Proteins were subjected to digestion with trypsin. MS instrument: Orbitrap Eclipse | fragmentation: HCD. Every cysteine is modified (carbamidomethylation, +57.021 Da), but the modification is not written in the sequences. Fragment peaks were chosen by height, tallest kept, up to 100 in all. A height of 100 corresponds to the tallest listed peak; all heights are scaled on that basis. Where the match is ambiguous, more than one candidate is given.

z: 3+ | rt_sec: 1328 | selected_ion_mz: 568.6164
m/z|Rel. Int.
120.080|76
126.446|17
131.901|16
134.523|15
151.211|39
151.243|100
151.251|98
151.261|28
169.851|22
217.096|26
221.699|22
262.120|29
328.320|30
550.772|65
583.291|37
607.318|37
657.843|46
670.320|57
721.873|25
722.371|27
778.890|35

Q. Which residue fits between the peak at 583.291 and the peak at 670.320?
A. The gap is 87.029, which matches serine (S), residue mass 87.032.

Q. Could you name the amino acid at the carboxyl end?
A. It is arginine (R).

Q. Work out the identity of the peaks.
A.
120.080 → imm(F)
262.120 → b2
550.772 → y10(2+)
583.291 → y5
607.318 → y11(2+)
657.843 → y12(2+)
670.320 → y6
721.873 → y13(2+)
722.371 → y13(2+) iso1
778.890 → y14(2+)

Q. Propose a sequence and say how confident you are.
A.
  FNQTLSTNKSGYTSR (confidence 99%)

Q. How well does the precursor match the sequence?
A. The mass error is -0.1 ppm, as the calculated m/z is 568.6164.